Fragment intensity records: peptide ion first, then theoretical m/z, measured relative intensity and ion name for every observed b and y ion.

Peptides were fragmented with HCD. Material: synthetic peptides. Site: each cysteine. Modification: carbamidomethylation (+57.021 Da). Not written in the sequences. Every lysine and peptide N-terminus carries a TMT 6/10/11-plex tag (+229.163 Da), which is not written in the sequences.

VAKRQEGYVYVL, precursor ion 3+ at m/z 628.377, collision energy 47
132.102	390	y1
231.170	390	y2
329.239	370	b1
379.270	230	b3++
400.276	170	b2
457.321	230	b4++
493.302	30	y4
521.350	50	b5++
585.872	380	b6++
614.382	999	b7++
695.914	829	b8++
745.448	150	b9++
757.534	50	b3

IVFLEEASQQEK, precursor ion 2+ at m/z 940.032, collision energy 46
343.254	999	b1
376.276	240	y1
442.323	639	b2
505.318	110	y2
589.391	360	b3
633.377	60	y3
702.475	120	b4
761.435	20	y4
831.518	110	b5
848.468	30	y5
919.505	20	y6
960.560	60	b6
1031.597	20	b7

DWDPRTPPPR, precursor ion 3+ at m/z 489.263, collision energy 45
175.119	549	y1
233.642	60	y4++
272.172	190	y2
345.197	999	b1
362.217	80	y6++
369.224	330	y3
410.743	709	y7++
466.277	739	y4
531.276	220	b2
567.325	350	y5
646.303	769	b3

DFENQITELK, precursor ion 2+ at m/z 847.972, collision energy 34
345.197	889	b1
376.276	999	y1
489.360	769	y2
492.266	290	b2
618.402	330	y3
621.308	569	b3
719.450	849	y4
735.351	360	b4
832.534	440	y5
863.410	769	b5
960.593	160	y6
976.494	420	b6
1074.636	250	y7
1077.541	160	b7
1203.678	120	y8
1206.584	280	b8
1319.668	160	b9
1350.747	150	y9

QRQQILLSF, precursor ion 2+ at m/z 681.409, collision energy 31
166.086	100	y1
253.118	200	y2
358.229	20	b1
366.202	30	y3
385.727	130	b4++
442.269	350	b5++
498.811	999	b6++
514.330	30	b2
555.353	859	b7++
598.869	729	b8++
642.388	10	b3
770.447	50	b4
883.531	110	b5
996.615	220	b6
1004.589	30	y8
1109.699	120	b7
1196.731	20	b8

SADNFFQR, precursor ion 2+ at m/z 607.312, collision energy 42
175.119	819	y1
303.178	120	y2
317.202	220	b1
388.239	180	b2
450.246	100	y3
503.266	799	b3
597.314	80	y4
617.309	999	b4
711.357	619	y5
764.378	440	b5
826.384	50	y6
897.421	50	y7
911.446	90	b6

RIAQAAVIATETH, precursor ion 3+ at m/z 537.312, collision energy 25
156.077	999	y1
257.124	539	y2
285.700	10	b3++
336.172	10	y6++
349.729	30	b4++
385.248	30	b5++
386.167	30	y3
420.766	100	b6++
470.301	260	b7++
487.215	60	y4
526.843	370	b8++
558.252	100	y5
562.361	380	b9++
612.885	260	b10++
671.336	90	y6
677.406	839	b11++
698.451	10	b4
727.930	839	b12++
770.404	20	y7
840.525	20	b6
939.594	40	b7
1052.678	20	b8
1123.715	20	b9

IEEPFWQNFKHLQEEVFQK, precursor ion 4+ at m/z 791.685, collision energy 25
326.205	77	y3++
376.276	269	y1
504.334	230	y2
639.014	154	b11+++
651.403	500	y3
676.708	307	b12+++
693.883	77	y9++
719.395	307	b13+++
750.471	154	y4
762.409	230	b14+++
805.423	500	b15+++
838.446	999	b16+++
845.461	115	b5
855.134	38	y16+++
872.512	77	y10++
879.514	77	y5
887.469	346	b17+++
889.488	77	b10++
930.155	192	b18+++
946.046	38	y11++
958.017	77	b11++
1008.556	115	y6
1014.559	38	b12++
1031.540	38	b6
1067.096	77	y13++
1078.588	38	b13++
1136.615	115	y7
1207.631	77	b15++
1257.165	77	b16++

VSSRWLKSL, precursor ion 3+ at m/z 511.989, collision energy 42
132.102	146	y1
219.134	229	y2
329.239	500	b1
330.206	479	b4++
416.271	333	b2
423.245	62	b5++
479.787	83	b6++
503.303	312	b3
559.848	42	y7++
576.392	999	y3
603.364	250	y8++
659.404	83	b4
875.555	229	y5
958.567	104	b6

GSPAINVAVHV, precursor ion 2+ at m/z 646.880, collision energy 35
255.145	999	y2
287.192	20	b1
354.214	110	y3
374.224	100	b2
425.251	50	y4
524.319	20	y5
542.314	240	b4
588.340	110	b10++
655.398	240	b5
769.441	509	b6
868.509	260	b7
939.546	539	b8
1038.615	390	b9

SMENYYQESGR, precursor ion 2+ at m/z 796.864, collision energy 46
175.119	509	y1
232.140	130	y2
317.202	599	b1
319.172	420	y3
370.172	20	y6++
448.243	370	b2
576.274	100	y5
577.285	649	b3
691.328	999	b4
739.337	70	y6
854.392	240	b5
902.400	40	y7
1016.443	50	y8
1017.455	50	b6
1145.513	20	b7
1276.526	20	y10

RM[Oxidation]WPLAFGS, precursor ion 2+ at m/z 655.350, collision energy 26
106.050	50	y1
163.071	90	y2
310.140	170	y3
381.177	70	y4
386.271	40	b1
408.723	50	b4++
465.265	220	b5++
500.784	679	b6++
533.307	50	b2
574.318	999	b7++
591.314	220	y6
602.829	699	b8++
719.386	200	b3
777.393	90	y7
929.523	100	b5
1000.560	340	b6
1147.628	40	b7

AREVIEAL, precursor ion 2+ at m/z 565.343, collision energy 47
132.102	999	y1
203.139	351	y2
301.207	243	b1
343.213	648	b4++
399.755	540	b5++
457.308	297	b2
464.277	783	b6++
544.334	135	y5
586.351	351	b3
685.419	459	b4
798.503	189	b5
927.546	270	b6